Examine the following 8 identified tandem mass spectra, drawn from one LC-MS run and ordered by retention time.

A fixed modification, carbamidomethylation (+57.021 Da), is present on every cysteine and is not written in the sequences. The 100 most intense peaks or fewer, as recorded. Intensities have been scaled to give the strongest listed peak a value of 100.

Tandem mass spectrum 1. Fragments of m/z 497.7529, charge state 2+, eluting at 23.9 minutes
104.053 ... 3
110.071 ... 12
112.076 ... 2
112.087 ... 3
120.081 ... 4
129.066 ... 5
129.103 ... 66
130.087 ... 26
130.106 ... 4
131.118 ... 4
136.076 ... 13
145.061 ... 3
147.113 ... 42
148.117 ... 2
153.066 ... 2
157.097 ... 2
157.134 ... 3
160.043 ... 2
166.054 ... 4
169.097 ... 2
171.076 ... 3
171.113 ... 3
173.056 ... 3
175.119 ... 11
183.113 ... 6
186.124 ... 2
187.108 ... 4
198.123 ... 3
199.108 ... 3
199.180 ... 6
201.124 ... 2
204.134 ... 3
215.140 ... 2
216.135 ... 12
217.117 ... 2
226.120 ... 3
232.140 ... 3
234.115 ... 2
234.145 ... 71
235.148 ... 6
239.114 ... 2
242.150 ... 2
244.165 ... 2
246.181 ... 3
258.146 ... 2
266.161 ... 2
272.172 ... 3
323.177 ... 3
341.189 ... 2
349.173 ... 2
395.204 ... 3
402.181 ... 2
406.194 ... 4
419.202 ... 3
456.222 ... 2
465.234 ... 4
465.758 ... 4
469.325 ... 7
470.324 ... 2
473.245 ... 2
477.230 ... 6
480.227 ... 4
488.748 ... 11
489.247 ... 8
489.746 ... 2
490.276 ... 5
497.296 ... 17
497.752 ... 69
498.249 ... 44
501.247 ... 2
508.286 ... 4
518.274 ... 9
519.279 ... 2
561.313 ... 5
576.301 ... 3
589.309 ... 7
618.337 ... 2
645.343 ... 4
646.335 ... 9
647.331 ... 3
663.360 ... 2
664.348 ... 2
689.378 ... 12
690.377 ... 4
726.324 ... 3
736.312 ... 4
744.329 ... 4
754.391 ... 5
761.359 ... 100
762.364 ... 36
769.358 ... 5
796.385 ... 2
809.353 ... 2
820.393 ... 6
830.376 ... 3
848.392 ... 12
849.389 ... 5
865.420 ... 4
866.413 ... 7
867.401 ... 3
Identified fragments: y1 +K (147.113), y2 +S (234.145), y3 +D (349.173), y4 +G (406.194), y5 +A (477.230), y6 +V (576.301), y8 +GY (796.385), b3 +[Acetyl]-RGY (419.202), b4 +V (518.274), b5 +A (589.309), b6 +G (646.335), b7 +D (761.359), b8 +S (848.392), y1-H2O (129.103), y1-NH3 (130.087), y2-H2O (216.135), y2-NH3 (217.117), b2-NH3 (239.114), b3-NH3 (402.181), b4-NH3 (501.247), b7-NH3 (744.329), b8-H2O (830.376), a4 (490.276), a5 (561.313), a6 (618.337), a8 (820.393), precursor-H2O^2 (488.748), precursor^2 (497.752), internal AG (129.066), internal GD-CO (145.061), internal VA (171.113), internal GD (173.056), immonium R-NH3 (112.087), immonium Y (136.076), y1-H2O iso1 (130.106), y1 iso1 (148.117), y2 iso1 (235.148), precursor-H2O^2 iso1 (489.247), precursor-H2O^2 iso2 (489.746), b4 iso1 (519.279), b7 iso1 (762.364), b8 iso1 (849.389)
Candidate peptides: {"[Acetyl]-RGYVAGDSK": "high"}
Modified residues: acetylation on the N-terminus; Calculated monoisotopic mass: 993.4880 Da; Bonds covered: 7 of 8; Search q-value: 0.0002; Neutral mass: 993.491 Da

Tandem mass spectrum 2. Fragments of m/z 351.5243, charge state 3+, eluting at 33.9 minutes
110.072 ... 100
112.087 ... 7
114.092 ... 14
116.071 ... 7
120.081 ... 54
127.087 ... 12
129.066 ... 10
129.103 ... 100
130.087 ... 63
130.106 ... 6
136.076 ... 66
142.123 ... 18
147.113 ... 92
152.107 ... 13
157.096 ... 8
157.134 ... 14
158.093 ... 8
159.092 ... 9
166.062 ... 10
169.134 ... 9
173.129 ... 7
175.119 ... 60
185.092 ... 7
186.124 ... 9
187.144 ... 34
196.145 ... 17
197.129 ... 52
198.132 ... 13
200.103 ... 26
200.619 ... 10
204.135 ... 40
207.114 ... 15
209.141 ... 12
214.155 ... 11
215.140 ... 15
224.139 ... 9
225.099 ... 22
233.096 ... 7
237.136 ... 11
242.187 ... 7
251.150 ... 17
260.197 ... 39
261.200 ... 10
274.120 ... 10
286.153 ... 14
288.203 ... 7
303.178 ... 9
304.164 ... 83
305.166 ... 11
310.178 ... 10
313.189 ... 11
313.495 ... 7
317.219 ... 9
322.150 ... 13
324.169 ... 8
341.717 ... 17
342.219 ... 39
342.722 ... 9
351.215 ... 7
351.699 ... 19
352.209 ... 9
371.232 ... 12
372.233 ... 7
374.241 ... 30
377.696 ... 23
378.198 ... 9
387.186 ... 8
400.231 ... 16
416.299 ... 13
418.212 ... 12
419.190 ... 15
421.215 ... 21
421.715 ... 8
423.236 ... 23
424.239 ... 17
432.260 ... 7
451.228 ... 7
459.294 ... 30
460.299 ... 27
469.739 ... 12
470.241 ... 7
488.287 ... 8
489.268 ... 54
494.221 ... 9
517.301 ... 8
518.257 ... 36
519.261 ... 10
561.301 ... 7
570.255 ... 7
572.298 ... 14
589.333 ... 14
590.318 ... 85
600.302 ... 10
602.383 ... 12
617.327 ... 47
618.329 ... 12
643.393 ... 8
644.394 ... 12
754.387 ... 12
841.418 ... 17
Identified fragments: y1 +R (175.119), y2 +E (304.164), y3 +D (419.190), y4 +V (518.257), y5 +V (617.327), y6 +H (754.387), y6^2 (377.696), y7 +S (841.418), y7^2 (421.215), y8^2 +P (469.739), y8^3 (313.495), y1-NH3 (158.093), y2-H2O (286.153), y5-NH3 (600.302), internal PSH (322.150), internal SHV (324.169), internal SHVV (423.236), internal HVVD (451.228), immonium H (110.072), immonium R-NH3 (112.087), y2 iso1 (305.166), y6^2 iso1 (378.198), y7^2 iso1 (421.715), y8^2 iso1 (470.241), y4 iso1 (519.261), y5 iso1 (618.329)
Candidate peptides: {"LPSHVVDER with an M+1 precursor": "very high"}
Modified residues: none; Calculated monoisotopic mass: 1050.5458 Da; Bonds covered: 8 of 8; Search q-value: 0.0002; Protein's organism: Bombyx mori; Neutral mass: 1051.551 Da (M+1 peak)

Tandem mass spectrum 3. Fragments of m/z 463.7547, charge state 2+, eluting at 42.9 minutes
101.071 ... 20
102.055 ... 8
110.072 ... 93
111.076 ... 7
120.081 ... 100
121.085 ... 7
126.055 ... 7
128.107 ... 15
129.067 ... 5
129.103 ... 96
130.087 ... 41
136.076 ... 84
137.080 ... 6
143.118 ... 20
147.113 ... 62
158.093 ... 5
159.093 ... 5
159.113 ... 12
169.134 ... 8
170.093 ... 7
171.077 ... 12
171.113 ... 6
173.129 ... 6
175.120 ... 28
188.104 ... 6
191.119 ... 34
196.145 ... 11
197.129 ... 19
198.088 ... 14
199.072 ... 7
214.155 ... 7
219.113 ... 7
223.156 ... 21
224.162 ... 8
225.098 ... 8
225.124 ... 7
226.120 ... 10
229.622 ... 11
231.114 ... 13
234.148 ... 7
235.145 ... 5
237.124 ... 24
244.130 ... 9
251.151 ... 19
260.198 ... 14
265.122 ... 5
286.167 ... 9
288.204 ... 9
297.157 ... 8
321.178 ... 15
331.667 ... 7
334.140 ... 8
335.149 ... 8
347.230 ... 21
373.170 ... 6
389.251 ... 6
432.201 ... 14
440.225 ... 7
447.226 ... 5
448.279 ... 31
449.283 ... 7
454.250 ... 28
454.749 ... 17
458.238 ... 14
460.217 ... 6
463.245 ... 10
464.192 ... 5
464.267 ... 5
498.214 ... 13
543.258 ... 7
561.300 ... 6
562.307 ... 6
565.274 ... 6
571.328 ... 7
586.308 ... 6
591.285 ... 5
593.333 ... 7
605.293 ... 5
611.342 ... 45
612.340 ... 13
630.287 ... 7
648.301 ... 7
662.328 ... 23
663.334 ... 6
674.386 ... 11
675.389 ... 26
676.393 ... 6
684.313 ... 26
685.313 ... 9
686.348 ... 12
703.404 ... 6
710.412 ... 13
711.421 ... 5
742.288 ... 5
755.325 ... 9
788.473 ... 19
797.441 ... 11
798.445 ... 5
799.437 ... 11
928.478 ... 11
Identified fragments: y1 +K (147.113), y2 +L (260.198), y3 +S (347.230), y4 +T (448.279), y5 +Y (611.342), y6 +V (710.412), y7 +S (797.441), y1-H2O (129.103), y1-NH3 (130.087), y5-H2O (593.333), b2-H2O (198.088), b2-NH3 (199.072), b3-H2O (297.157), b4-H2O (460.217), b6-H2O (648.301), a1 (101.071), a2 (188.104), precursor-H2O^2 (454.250), immonium Y (136.076), immonium Y iso1 (137.080), y4 iso1 (449.283), precursor-H2O^2 iso1 (454.749), y5 iso1 (612.340), y6 iso1 (711.421), y7 iso1 (798.445)
Candidate peptides: {"QSVYTSLK with an M+1 precursor": "very high"}
Modified residues: none; Calculated monoisotopic mass: 924.4916 Da; Bonds covered: 7 of 7; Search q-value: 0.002; Protein's organism: Bombyx mori; Neutral mass: 925.495 Da (M+1 peak)

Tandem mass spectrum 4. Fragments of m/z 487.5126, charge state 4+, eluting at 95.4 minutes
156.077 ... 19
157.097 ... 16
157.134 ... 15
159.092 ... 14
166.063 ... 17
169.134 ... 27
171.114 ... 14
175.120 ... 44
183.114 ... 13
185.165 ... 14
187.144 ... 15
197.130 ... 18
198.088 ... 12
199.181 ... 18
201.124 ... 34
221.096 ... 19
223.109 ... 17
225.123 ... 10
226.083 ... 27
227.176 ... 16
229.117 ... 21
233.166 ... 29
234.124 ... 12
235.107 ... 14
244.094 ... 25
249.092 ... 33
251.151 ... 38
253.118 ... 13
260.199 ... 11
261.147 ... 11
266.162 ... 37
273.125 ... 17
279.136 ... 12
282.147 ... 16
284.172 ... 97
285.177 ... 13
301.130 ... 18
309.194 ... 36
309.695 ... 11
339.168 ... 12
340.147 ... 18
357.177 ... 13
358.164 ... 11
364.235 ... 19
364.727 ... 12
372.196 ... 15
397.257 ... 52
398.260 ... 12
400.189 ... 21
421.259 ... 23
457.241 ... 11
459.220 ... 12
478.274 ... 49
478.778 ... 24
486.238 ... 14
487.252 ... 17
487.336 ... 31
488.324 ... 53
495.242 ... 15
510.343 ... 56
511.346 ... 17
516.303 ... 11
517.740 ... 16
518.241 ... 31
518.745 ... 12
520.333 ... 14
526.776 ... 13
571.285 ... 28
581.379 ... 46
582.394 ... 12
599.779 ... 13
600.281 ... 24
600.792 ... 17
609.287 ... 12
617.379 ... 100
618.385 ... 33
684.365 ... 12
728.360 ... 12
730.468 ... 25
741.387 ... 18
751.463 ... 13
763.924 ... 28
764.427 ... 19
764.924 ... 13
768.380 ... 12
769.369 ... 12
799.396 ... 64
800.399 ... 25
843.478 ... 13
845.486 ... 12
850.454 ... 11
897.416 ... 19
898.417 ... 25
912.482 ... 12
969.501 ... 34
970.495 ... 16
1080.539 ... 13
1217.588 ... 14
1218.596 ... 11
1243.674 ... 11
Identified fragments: y2 +HK (284.172), y3 +I (397.257), y4 +I (510.343), y5 +A (581.379), y6^2 +F (364.727), y7 +D (843.478), y13^2 (763.924), b2 +M[Oxidation]T (249.092), b9^2 (495.242), b11 +ID (1217.588), y2-H2O (266.162), a2 (221.096), internal GIAD (357.177), internal IIH (364.235), y2 iso1 (285.177), y3 iso1 (398.260), y4 iso1 (511.346), y13^2 iso1 (764.427), y13^2 iso2 (764.924), b11 iso1 (1218.596)
Candidate peptides: {"M[Oxidation]TGIADRLDIDFAIIHK with an M+2 precursor": "very high"}
Modified residues: oxidation on M1; Calculated monoisotopic mass: 1944.0139 Da; Bonds covered: 9 of 16; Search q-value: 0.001; Protein's organism: Bombyx mori; Neutral mass: 1946.021 Da (M+2 peak)

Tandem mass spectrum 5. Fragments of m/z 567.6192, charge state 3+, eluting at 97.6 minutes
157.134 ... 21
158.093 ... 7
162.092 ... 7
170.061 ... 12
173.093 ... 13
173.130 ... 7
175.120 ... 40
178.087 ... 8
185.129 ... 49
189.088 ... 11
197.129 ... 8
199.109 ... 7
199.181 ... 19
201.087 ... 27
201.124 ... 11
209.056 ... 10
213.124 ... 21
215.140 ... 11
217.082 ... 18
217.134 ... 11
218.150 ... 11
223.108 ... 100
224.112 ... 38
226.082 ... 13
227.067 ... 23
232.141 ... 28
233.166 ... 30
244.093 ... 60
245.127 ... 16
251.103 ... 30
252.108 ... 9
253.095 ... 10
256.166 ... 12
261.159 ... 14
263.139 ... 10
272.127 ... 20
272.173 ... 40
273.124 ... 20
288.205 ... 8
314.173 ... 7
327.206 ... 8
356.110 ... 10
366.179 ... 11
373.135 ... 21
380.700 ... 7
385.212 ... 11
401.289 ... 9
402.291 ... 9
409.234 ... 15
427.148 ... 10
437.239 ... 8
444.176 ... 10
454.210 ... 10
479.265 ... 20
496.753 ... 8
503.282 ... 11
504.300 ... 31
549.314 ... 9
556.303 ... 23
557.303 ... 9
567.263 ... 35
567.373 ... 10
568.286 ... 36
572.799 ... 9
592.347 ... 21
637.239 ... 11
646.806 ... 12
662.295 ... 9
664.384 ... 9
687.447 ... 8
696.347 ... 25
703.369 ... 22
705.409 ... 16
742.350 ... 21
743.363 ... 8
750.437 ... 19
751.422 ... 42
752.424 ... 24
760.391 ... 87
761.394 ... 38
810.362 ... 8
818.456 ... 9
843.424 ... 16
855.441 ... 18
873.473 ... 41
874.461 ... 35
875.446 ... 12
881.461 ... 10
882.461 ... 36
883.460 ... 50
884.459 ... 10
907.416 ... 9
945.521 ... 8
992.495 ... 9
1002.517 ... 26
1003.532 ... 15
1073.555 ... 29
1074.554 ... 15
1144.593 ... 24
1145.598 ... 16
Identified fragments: y1 +R (175.120), y2 +P (272.173), y3 +H (409.234), y4 +F (556.303), y5 +F (703.369), y6 +G (760.391), y6^2 (380.700), y7 +I (873.473), y7^2 (437.239), y8 +E (1002.517), y9 +A (1073.555), y10 +A (1144.593), y10^2 (572.799), b2 +N[Deamidated]Q (244.093), b3 +E (373.135), b4 +A (444.176), y1-NH3 (158.093), y6-NH3 (743.363), b2-H2O (226.082), b2-NH3 (227.067), b3-NH3 (356.110), b4-NH3 (427.148), b8-H2O (810.362), internal AIA (256.166), internal AAE (272.127), internal EAI (314.173), internal AIAA (327.206), internal EAIA (385.212), y4 iso1 (557.303), y6 iso1 (761.394), y9 iso1 (1074.554), y10 iso1 (1145.598)
Candidate peptides: {"N[Deamidated]QEAIAAEIGFFHPR": "high", "NQ[Deamidated]EAIAAEIGFFHPR": "very low"}
Modified residues: deamidation on N1; Calculated monoisotopic mass: 1699.8318 Da; Bonds covered: 13 of 14; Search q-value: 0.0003; Neutral mass: 1699.836 Da

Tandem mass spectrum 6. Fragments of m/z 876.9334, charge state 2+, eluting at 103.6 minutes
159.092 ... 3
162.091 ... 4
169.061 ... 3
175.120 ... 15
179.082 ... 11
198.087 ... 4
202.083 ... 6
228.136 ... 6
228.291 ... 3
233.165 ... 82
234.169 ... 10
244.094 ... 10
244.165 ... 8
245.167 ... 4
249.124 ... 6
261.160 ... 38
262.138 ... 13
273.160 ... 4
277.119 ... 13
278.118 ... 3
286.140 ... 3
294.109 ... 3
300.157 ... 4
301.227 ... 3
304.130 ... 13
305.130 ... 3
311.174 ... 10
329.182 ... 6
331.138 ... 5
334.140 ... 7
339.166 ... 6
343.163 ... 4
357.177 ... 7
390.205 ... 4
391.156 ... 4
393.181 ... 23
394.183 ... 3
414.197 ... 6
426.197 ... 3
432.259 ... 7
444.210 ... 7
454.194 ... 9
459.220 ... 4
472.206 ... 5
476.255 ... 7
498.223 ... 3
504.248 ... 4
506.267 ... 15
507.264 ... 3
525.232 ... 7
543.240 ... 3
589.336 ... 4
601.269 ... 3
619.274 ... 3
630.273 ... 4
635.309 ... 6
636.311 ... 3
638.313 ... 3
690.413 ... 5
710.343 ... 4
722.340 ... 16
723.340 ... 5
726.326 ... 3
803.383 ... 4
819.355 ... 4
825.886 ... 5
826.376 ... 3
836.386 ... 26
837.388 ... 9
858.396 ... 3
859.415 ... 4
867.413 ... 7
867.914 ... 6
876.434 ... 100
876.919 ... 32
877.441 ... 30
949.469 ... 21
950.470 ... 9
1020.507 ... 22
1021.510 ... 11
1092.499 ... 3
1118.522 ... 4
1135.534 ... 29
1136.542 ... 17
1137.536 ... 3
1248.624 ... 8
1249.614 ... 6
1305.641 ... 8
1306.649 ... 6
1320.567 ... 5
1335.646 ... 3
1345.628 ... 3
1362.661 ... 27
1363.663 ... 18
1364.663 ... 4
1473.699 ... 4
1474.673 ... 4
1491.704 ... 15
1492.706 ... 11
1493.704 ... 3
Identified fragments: y2 +DK (262.138), y3 +M (393.181), y4 +I (506.267), y5 +E (635.309), y6 +S (722.340), y7 +N (836.386), y8 +L (949.469), y9 +A (1020.507), y10 +D (1135.534), y11 +L (1248.624), y12 +G (1305.641), y13 +G (1362.661), y14 +E (1491.704), b2 +LF (261.160), b3 +E (390.205), b5 +GG (504.248), y7-NH3 (819.355), y13-NH3 (1345.628), y14-NH3 (1474.673), b14-NH3 (1473.699), a2 (233.165), a5 (476.255), precursor^2 (876.434), internal NS (202.083), internal LN (228.136), internal EGG (244.094), internal FE-CO (249.124), internal FE (277.119), internal GLD (286.140), internal LDA (300.157), internal FEG (334.140), internal GGLD (343.163), internal EGGL (357.177), internal DALN (414.197), internal LNSE (444.210), a2 iso1 (234.169), y3 iso1 (394.183), y5 iso1 (636.311), y6 iso1 (723.340), y7 iso1 (837.388), y8 iso1 (950.470), y9 iso1 (1021.510), y10 iso1 (1136.542), y10 iso2 (1137.536), y12 iso1 (1306.649), y13 iso1 (1363.663), y13 iso2 (1364.663), y14 iso1 (1492.706), y14 iso2 (1493.704)
Candidate peptides: {"LFEGGLDALNSEIMDK with an M+1 precursor": "very high"}
Modified residues: none; Calculated monoisotopic mass: 1750.8448 Da; Bonds covered: 13 of 15; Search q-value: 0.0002; Protein's organism: Bombyx mori; Neutral mass: 1751.852 Da (M+1 peak)

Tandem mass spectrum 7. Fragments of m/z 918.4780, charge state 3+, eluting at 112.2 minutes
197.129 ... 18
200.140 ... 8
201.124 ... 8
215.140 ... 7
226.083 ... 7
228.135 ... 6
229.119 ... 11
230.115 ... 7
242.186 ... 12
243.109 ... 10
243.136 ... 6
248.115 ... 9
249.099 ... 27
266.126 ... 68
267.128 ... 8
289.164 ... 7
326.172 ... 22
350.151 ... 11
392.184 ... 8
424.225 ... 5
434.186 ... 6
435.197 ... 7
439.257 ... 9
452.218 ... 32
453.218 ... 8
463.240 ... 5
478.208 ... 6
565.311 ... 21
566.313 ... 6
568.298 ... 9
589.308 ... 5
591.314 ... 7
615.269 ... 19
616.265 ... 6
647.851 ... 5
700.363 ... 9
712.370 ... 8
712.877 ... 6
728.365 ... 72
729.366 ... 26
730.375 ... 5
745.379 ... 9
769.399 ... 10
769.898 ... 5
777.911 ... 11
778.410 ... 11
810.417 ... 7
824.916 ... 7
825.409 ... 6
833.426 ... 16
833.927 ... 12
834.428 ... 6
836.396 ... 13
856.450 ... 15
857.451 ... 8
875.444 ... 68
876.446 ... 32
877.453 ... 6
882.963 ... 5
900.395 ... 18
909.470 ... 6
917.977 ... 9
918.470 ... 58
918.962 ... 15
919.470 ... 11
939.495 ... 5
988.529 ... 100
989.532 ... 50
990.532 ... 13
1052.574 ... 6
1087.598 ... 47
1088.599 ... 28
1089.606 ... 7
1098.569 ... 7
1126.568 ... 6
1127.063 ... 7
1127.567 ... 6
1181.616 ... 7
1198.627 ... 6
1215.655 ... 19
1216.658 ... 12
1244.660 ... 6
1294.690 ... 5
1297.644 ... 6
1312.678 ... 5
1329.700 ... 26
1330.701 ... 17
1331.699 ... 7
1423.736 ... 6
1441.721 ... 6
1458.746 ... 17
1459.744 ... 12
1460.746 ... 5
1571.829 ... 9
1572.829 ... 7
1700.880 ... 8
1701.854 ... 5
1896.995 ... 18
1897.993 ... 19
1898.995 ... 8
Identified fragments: y2 +NR (289.164), y4 +IY (565.311), y6 +FY (875.444), y7 +L (988.529), y8 +V (1087.598), y9 +Q (1215.655), y10 +N (1329.700), y11 +E (1458.746), y12 +L (1571.829), y13 +E (1700.880), y15 +PV (1896.995), b2 +HQ (266.126), b4 +WY (615.269), b6 +LK (856.450), b8 +PV (1052.574), b9 +E (1181.616), b9^2 (591.314), b10 +L (1294.690), b10^2 (647.851), b11 +E (1423.736), b11^2 (712.370), b12^2 +N (769.399), b13^2 +Q (833.426), b14^2 +V (882.963), b15^2 +L (939.495), y3-NH3 (435.197), y9-NH3 (1198.627), y10-NH3 (1312.678), y11-NH3 (1441.721), y12-NH3^2 (777.911), b2-H2O (248.115), b2-NH3 (249.099), b13-NH3^2 (824.916), internal PV (197.129), internal QV-CO (200.140), internal VE-CO (201.124), internal EL-CO (215.140), internal QV (228.135), internal VE (229.119), internal LK (242.186), internal NQ (243.109), internal EL (243.136), internal PVE (326.172), internal WY (350.151), internal LFY (424.225), internal PVEL (439.257), internal WYL (463.240), internal QWY (478.208), internal PVELE (568.298), b2 iso1 (267.128), y4 iso1 (566.313), b11^2 iso1 (712.877), b12^2 iso1 (769.898), y12-NH3^2 iso1 (778.410), b13^2 iso1 (833.927), b13^2 iso2 (834.428), b6 iso1 (857.451), y6 iso1 (876.446), y6 iso2 (877.453), y7 iso1 (989.532), y7 iso2 (990.532), y8 iso1 (1088.599), y8 iso2 (1089.606), y9 iso1 (1216.658), y10 iso1 (1330.701), y10 iso2 (1331.699), y11 iso1 (1459.744), y11 iso2 (1460.746), y12 iso1 (1572.829), y15 iso1 (1897.993), y15 iso2 (1898.995)
Candidate peptides: {"HQWYLKPVELENQVLFYIYNR with an M+1 precursor": "very high"}
Modified residues: none; Calculated monoisotopic mass: 2751.4173 Da; Bonds covered: 13 of 20; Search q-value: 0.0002; Protein's organism: Bombyx mori; Neutral mass: 2752.412 Da (M+1 peak)

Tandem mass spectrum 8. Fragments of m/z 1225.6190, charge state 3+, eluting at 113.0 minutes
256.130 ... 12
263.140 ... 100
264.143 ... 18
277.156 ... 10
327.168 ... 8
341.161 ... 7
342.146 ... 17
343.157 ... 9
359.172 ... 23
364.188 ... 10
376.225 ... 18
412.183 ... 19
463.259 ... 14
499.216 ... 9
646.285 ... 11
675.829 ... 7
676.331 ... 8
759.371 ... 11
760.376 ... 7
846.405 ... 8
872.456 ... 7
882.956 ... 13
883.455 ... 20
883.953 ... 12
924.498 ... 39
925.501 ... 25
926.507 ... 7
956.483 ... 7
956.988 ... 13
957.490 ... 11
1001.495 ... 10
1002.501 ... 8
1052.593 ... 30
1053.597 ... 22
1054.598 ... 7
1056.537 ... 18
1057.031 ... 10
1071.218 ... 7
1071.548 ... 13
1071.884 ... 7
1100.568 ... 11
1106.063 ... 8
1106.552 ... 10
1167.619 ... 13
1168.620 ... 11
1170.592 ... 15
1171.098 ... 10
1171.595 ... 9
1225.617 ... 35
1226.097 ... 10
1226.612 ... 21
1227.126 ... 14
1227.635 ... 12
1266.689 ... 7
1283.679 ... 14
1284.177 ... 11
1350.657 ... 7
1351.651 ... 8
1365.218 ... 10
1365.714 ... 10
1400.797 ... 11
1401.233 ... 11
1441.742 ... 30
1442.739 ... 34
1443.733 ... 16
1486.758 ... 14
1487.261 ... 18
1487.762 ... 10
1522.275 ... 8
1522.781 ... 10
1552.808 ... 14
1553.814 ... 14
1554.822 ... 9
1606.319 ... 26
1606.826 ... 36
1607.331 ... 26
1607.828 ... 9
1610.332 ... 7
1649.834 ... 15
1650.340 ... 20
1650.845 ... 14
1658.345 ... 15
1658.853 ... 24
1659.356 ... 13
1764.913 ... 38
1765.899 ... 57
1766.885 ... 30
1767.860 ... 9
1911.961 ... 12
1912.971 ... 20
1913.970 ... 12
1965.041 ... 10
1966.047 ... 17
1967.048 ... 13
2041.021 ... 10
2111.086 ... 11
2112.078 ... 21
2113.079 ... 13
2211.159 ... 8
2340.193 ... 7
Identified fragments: y7 (924.498), y8 +K (1052.593), y9 +D (1167.619), y10 +V (1266.689), y13 +SAQ (1552.808), y15 +PD (1764.913), y15^2 (882.956), y16 +F (1911.961), y16^2 (956.483), y17 +Q[Deamidated] (2041.021), y18 +A (2112.078), y18^2 (1056.537), y19 +V (2211.159), y19^2 (1106.063), y20 +E (2340.193), y20^2 (1170.592), y22^2 +LL (1283.679), y23^2 +Y (1365.218), y26^2 +GDA (1486.758), y27^2 +A (1522.275), y29^2 +PA (1606.319), y30^2 +S (1649.834), b2 +VY (263.140), b3 +I (376.225), b4 +S (463.259), internal SPA (256.130), internal YI (277.156), internal PTQ (327.168), internal YIS (364.188), internal PAAGD (412.183), internal PDSAQ (499.216), b2 iso1 (264.143), y15^2 iso1 (883.455), y15^2 iso2 (883.953), y7 iso1 (925.501), y7 iso2 (926.507), y16^2 iso1 (956.988), y16^2 iso2 (957.490), y8 iso1 (1053.597), y8 iso2 (1054.598), y18^2 iso1 (1057.031), y9 iso1 (1168.620), y20^2 iso1 (1171.098), y20^2 iso2 (1171.595), y22^2 iso1 (1284.177), y23^2 iso1 (1365.714), y26^2 iso1 (1487.261), y26^2 iso2 (1487.762), y27^2 iso1 (1522.781), y13 iso1 (1553.814), y13 iso2 (1554.822), y29^2 iso1 (1606.826), y29^2 iso2 (1607.331), y29^2 iso3 (1607.828), y30^2 iso1 (1650.340), y30^2 iso2 (1650.845), y16 iso1 (1912.971), y16 iso2 (1913.970), y18 iso1 (2113.079)
Candidate peptides: {"VYISPAAGDAYLLEVAQ[Deamidated]FPDSAQVDKPTQFYIR with an M+1 precursor": "high"}
Modified residues: deamidation on Q17; Calculated monoisotopic mass: 3672.8352 Da; Bonds covered: 18 of 32; Neutral mass: 3673.835 Da (M+1 peak)

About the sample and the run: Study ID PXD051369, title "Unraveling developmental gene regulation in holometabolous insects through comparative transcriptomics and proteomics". Species: Bombyx mori. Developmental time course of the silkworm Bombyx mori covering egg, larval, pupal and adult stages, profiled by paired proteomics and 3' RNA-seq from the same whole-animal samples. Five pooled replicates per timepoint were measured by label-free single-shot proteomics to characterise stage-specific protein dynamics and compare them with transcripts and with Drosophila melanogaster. Experimental condition: material: whole animal; time: pupa, day 3 post-pupation; stage: pupa. Enzyme used for proteolysis: trypsin. Acquisition: HCD on Orbitrap Exploris 480.